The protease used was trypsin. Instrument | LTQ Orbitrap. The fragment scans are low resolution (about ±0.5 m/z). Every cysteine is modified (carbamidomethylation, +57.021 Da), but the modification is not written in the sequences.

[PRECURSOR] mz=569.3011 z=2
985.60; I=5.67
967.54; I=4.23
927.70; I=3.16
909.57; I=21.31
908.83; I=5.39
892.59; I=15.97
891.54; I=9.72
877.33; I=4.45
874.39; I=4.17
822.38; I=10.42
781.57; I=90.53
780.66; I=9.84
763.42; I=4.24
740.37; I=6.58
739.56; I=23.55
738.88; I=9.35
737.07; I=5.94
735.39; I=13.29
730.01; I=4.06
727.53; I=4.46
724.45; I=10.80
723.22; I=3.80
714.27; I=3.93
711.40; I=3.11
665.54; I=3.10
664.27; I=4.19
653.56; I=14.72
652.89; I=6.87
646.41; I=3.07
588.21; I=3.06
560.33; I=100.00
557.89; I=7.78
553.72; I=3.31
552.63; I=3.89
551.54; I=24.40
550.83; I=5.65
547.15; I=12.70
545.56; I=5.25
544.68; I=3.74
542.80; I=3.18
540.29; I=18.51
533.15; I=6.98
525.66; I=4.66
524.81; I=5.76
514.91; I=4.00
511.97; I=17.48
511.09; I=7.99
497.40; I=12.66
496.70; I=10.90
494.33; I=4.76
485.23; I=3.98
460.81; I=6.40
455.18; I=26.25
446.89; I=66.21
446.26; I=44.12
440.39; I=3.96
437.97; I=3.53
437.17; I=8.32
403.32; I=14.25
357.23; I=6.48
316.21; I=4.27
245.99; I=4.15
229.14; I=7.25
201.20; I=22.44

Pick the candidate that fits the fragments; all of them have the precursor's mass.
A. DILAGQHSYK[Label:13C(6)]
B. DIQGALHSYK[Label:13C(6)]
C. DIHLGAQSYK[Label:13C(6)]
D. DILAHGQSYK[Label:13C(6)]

Best fit: B

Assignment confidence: confident, 99%
Fragment ions:
parent-H2O^2 560.33
y7 781.57
y8-H2O^2 446.26
y8^2 455.18
a2 201.20
y8 909.57
y4 540.29
y9^2 511.97
y8-NH3 892.59
y5 653.56
y3 403.32
b7 735.39
y6 724.45
b8 822.38
y8-H2O 891.54
b2 229.14
b3 357.23
b9 985.60
y2 316.21
y7-H2O 763.42
b9-H2O 967.54
b5 485.23